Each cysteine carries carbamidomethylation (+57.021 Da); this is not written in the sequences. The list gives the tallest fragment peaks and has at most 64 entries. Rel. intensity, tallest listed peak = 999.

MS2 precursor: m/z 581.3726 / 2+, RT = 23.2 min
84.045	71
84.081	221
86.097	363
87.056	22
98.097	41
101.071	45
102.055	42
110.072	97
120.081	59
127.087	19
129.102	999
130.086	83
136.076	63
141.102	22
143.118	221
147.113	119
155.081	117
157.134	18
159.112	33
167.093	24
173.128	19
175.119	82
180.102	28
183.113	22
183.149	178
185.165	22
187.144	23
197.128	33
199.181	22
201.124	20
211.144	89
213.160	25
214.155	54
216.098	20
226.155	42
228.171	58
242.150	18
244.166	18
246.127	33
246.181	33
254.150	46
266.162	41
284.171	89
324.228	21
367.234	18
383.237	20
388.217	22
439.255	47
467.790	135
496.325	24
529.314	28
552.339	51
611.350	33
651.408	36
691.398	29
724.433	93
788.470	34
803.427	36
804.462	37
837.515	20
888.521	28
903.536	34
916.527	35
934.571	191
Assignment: VKPIIDLVHK
Confidence in the match: very strong
Modified residues: none
Chemical formula: C55H96N14O13
Mass error: +2.2 ppm
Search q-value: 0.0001
Observed mass: 1160.731 Da
Stretches of unproven order: V1-K2
Matched peaks: 147.113 (y1) | 284.171 (y2) | 383.237 (y3) | 496.325 (y4) | 611.350 (y5) | 724.433 (y6) | 837.515 (y7) | 934.571 (y8) | 467.790 (y8++) | 228.171 (b2) | 129.102 (y1-H2O) | 130.086 (y1-NH3) | 266.162 (y2-H2O) | 211.144 (b2-NH3) | 324.228 (int PII) | 439.255 (int PIID) | 552.339 (int PIIDL) | 651.408 (int PIIDLV) | 84.081 (imm(K-NH3)) | 86.097 (imm(L/I)) | 110.072 (imm(H))

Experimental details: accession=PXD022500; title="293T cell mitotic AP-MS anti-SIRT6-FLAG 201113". Sample species: Homo sapiens. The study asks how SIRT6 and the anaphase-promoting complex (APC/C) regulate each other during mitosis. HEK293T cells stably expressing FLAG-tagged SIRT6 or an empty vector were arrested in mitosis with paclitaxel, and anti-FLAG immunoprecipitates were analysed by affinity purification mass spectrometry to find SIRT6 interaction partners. Conditions of this sample: strain: HEK293T; material: cells; treatment: paclitaxel (mitotic arrest); time: mitosis; medium: DMEM with 10% fetal bovine serum; extract: anti-FLAG immunoprecipitation, in-gel digest. The protein sample was treated with trypsin for digestion. Which instrument and fragmentation? Q Exactive HF and HCD.